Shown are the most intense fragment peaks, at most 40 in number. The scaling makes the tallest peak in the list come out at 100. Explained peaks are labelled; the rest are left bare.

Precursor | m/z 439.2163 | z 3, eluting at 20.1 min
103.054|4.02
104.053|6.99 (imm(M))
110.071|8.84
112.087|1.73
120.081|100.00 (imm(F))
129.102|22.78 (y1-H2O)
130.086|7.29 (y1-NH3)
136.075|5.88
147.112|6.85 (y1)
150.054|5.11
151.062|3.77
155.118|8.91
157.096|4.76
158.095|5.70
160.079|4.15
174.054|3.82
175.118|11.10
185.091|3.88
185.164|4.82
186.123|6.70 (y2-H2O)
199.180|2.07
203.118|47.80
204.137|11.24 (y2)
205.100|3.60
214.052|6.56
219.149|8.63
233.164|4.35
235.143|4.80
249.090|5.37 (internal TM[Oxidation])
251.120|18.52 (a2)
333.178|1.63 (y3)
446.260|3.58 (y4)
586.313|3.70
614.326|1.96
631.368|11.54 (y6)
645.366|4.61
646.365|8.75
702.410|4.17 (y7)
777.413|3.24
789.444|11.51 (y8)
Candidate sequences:
#1 FMTM[Oxidation]SAGKLEGK [moderate]
#2 FM[Oxidation]TMSAGKLEGK [very weak]
The fragments leave the site open.
Precursor neutral mass: 1314.627 Da

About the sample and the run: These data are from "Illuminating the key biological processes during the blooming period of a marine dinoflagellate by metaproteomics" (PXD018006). Species of origin: Prorocentrum donghaiense. The enzyme used for digestion was trypsin. Spectra were acquired by HCD fragmentation; the instrument was Q Exactive HF.